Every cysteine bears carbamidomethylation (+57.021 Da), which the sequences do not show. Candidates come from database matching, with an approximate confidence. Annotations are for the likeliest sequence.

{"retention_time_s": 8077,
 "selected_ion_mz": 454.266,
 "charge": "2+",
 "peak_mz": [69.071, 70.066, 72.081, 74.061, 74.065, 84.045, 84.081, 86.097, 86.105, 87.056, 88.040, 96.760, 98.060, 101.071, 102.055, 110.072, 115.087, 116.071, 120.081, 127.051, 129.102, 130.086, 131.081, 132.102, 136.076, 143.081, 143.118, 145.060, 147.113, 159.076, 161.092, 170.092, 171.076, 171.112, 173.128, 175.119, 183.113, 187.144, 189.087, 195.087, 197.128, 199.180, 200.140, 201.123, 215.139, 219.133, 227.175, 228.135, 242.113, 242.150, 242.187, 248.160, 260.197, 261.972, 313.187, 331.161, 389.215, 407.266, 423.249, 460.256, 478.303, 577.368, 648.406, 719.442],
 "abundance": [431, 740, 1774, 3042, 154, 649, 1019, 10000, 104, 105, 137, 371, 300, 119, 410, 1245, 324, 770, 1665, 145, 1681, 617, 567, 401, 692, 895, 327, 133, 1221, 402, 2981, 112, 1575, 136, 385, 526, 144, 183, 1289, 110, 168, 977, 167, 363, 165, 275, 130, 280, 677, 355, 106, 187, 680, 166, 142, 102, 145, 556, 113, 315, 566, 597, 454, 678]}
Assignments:
72.081	immonium V
74.061	a1
84.081	immonium K-NH3
86.097	immonium L/I
115.087	int AA-CO
120.081	immonium F
129.102	y1-H2O
130.086	y1-NH3
131.081	int SA-CO
143.081	int AA
143.118	int AV-CO
147.113	y1
159.076	int SA
161.092	a2
171.076	b2-H2O
171.112	int AV
189.087	b2
242.113	b3-H2O
242.150	int AAV
242.187	y2-H2O
260.197	y2
313.187	int AAVA
331.161	b4
389.215	int AVAF
407.266	y3
478.303	y4
577.368	y5
648.406	y6
719.442	y7
Peptide: TSAAVAFLK - 99%
Calculated monoisotopic mass: 906.5175 Da; Matched intensity: 75%; Bonds covered: 7 of 8; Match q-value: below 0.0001; Source protein: Large ribosomal subunit protein uL4 C-terminal domain-containing protein (TRIADDRAFT_63312, B3RZ62); Location: 141-149; Order taken from the database: T1-S2

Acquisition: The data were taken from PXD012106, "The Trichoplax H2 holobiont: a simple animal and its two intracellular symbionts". The biological source of the sample is Trichoplax sp. H2. Sample conditions: material: whole animals. The protease used was trypsin. The instrument was Q Exactive, and the fragmentation method was HCD.